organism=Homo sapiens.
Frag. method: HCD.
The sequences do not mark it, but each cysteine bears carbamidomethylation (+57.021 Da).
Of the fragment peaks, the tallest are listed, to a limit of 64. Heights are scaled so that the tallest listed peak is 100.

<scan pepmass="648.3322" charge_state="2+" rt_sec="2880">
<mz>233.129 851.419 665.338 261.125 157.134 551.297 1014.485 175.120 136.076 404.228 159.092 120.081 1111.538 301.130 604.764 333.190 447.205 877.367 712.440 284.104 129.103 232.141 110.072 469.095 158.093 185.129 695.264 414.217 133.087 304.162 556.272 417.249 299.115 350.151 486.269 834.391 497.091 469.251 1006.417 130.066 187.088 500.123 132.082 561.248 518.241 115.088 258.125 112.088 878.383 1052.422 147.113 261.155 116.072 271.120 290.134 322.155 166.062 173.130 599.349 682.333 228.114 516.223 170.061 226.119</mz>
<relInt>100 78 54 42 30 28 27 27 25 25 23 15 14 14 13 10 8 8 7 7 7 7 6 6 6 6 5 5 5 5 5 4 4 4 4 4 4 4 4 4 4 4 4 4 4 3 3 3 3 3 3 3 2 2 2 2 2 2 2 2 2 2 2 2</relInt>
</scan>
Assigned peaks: 233.129 (internal PY-CO) | 851.419 (y7) | 665.338 (y6) | 261.125 (internal PY) | 157.134 (a2) | 551.297 (y5) | 1014.485 (y8) | 175.120 (y1) | 136.076 (imm Y) | 404.228 (y4) | 159.092 (imm W) | 120.081 (imm F) | 1111.538 (y9) | 301.130 (internal WN) | 333.190 (y3) | 447.205 (internal PYW) | 232.141 (y2) | 158.093 (y1-NH3) | 185.129 (b2) | 556.272 (y9^2) | 350.151 (internal YW) | 834.391 (y7-NH3) | 561.248 (internal PYWN) | 112.088 (imm R-NH3) | 322.155 (internal YW-CO)
Best candidate: ALPYWNFATGR (very strong, 99%)
Modified residues: none
Formula: C62H86N16O15
Backbone bonds with an ion: 9 of 10
Taxon: Homo sapiens